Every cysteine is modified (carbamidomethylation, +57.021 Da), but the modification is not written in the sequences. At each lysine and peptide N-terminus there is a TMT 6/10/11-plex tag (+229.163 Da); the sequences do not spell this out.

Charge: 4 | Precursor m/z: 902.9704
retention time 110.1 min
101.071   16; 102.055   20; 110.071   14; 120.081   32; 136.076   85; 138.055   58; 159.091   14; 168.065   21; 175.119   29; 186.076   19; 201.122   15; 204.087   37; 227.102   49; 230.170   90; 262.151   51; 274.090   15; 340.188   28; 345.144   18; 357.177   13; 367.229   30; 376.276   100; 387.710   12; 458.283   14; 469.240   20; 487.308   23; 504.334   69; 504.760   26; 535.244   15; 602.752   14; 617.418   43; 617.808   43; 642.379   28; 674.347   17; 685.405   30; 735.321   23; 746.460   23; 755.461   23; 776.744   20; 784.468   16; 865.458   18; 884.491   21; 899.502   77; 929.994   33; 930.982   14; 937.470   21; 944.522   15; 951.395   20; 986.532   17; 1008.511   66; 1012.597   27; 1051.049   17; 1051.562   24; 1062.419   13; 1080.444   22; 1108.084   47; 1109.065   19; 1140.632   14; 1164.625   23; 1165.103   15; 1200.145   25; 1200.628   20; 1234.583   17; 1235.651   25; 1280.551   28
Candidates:
1. AGQGVLTEEEEKELENLAAMDM(ox)ELQK (moderate)
2. AGQGVLTEEEEKELENLAAM(ox)DMELQK (very low)
Localization is not certain.
Neutral mass: 3607.852 Da
Assignments under the best match: imm. Q 101.071, imm. E 102.055, tag ion 230.170, LEN internal 357.177, y1 376.276, y2-NH3 487.308, y2 504.334, y6²⁺ 504.760, y3 617.418, b5 642.379, y4 746.460, b6 755.461, b12²⁺ 865.458, b13²⁺ 929.994, y6-CH4SO 944.522, b14²⁺ 986.532, y6 1008.511, b15²⁺ 1051.049, b16²⁺ 1108.084, b17²⁺ 1164.625, b18²⁺ 1200.145, b19²⁺ 1235.651

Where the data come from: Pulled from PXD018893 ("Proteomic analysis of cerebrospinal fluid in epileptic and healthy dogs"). The sample material stems from Canis lupus familiaris. Recorded for this sample: material: cerebrospinal fluid. The proteins had been digested by trypsin. For these measurements the instrument was Q Exactive Plus.